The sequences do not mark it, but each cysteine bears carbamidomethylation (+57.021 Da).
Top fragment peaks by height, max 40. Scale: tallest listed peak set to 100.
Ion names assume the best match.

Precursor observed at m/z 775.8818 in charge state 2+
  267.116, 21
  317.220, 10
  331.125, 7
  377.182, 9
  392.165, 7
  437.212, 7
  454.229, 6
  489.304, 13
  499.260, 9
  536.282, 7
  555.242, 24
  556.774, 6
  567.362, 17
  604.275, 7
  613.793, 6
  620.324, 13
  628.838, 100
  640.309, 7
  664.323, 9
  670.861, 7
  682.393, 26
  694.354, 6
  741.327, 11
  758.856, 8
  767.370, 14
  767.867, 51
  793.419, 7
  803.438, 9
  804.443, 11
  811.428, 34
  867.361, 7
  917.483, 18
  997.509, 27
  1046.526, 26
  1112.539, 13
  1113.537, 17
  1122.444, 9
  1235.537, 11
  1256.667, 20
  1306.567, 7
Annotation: none
Assignment: no confident match
Observed mass: 1549.749 Da

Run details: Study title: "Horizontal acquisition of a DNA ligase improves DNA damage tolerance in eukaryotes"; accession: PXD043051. Source species: Adineta vaga. Recorded for this sample: material: whole animal soluble protein extract. Proteolysis was carried out with trypsin. Spectrometer: timsTOF Pro.